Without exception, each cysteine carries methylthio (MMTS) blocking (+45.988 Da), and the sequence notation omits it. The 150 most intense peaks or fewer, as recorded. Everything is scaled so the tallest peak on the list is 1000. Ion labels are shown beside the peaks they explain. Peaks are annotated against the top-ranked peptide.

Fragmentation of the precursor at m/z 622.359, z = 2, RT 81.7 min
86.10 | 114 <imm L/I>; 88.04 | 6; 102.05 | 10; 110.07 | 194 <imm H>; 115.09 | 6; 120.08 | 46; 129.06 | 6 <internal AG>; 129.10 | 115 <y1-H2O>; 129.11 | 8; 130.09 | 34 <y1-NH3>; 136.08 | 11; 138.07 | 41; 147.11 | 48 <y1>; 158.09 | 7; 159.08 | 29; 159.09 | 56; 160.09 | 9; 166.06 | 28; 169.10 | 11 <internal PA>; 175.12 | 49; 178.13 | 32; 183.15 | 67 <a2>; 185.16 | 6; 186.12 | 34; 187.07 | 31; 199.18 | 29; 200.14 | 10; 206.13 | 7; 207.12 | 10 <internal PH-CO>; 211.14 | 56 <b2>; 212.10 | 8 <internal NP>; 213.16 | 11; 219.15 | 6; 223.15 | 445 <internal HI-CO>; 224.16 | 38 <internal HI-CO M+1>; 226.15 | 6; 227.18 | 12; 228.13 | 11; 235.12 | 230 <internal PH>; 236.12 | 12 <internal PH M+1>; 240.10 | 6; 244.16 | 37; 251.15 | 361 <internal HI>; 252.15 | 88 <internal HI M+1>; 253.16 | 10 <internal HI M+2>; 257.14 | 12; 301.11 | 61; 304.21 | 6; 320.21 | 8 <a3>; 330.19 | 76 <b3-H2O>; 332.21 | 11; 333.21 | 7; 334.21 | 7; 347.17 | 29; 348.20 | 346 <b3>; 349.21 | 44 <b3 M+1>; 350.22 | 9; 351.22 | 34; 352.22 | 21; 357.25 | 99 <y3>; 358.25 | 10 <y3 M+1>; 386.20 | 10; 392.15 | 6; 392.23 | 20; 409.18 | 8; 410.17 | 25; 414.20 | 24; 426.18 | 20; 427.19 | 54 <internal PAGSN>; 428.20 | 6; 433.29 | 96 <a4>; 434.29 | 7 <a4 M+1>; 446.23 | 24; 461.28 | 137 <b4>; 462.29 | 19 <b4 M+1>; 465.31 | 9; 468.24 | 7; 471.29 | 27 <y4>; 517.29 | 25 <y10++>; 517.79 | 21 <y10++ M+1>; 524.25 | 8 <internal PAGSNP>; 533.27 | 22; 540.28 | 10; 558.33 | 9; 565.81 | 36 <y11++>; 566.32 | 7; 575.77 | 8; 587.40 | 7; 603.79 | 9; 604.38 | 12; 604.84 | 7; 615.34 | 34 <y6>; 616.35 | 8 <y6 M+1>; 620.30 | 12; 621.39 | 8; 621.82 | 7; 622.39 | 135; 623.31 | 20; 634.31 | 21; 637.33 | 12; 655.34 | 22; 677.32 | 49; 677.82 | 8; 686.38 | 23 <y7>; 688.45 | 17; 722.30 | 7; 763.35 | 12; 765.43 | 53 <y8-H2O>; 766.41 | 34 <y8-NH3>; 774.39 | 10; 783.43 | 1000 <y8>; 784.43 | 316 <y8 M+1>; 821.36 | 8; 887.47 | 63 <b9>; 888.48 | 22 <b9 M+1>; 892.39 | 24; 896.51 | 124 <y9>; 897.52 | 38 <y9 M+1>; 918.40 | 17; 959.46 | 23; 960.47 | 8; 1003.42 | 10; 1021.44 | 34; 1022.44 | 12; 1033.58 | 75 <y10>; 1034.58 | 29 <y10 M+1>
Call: LPHIPAGSNPLK
Est. probability: 0.99
Chemical formula: C57H94N16O15
Calculated mass: 1242.7085 Da
Matched intensity: 76%
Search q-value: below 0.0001
Organism: Saccharomyces cerevisiae
Order taken from the database: G7-S8, P10-L11
Probable co-eluting peptide: DANLVFGKEEETSVGDR/3 at m/z 622.63, with y1 175.12, b2 187.07, b3 301.11, y3 347.17, b4 414.20, y4 446.23, y5 533.27, y6 634.31, y7 763.35, y8 892.39, y9 1021.44

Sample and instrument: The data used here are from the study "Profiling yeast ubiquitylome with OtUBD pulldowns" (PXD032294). Species sampled: Saccharomyces cerevisiae. Recorded for this sample: material: whole cell lysate, affinity pulldown eluate; medium: YPD; time: mid-exponential phase. Cleavage enzyme: trypsin. For these measurements the instrument was Q Exactive.